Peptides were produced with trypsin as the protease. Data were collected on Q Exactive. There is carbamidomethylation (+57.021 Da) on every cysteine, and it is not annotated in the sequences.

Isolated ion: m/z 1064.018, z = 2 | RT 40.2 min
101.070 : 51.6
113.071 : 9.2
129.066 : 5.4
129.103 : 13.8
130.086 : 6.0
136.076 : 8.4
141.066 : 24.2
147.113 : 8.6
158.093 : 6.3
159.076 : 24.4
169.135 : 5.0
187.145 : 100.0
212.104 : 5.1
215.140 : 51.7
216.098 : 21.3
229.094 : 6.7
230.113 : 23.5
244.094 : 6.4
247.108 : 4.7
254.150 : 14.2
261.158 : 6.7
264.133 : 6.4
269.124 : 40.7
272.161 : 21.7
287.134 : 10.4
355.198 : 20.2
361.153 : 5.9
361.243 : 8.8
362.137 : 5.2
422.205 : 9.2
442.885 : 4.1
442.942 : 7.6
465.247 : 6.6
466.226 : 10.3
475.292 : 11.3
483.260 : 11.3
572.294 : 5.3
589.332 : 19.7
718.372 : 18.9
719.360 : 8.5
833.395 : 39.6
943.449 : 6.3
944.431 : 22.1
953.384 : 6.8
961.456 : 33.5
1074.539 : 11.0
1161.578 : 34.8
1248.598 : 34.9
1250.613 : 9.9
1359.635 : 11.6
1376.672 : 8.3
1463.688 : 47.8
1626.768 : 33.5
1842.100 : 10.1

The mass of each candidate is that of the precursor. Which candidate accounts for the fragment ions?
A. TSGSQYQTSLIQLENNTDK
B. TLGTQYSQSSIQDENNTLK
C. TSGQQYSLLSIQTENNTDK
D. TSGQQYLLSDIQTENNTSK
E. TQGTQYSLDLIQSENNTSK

The answer is B. Counting the matched b and y ions gives 4 for A, 15 for B, 1 for C, 1 for D and 4 for E.

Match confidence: 99%
Peak annotations: a2 at 187.15, b2 at 215.14, immonium Q at 101.07, y13 at 1463.69, internal-GTQ-H2O at 269.12, y7 at 833.40, y11 at 1248.60, y10 at 1161.58, y14 at 1626.77, y8 at 961.46, internal-GT at 159.08, internal-GT-H2O at 141.07, internal-TQ at 230.11, y8-NH3 at 944.43, b3 at 272.16, internal-SQ at 216.10, b4-H2O at 355.20, y5 at 589.33, y6 at 718.37, b3-H2O at 254.15, y1-H2O at 129.10, y12-NH3 at 1359.64, b5-H2O at 483.26, y4 at 475.29, y9 at 1074.54, internal-GTQ at 287.13, y3 at 361.24, y1 at 147.11, immonium Y at 136.08, y12 at 1376.67, internal-NN at 229.09, internal-QD at 244.09, y8-H2O at 943.45, y1-NH3 at 130.09, y5-NH3 at 572.29, internal-TQ-H2O at 212.10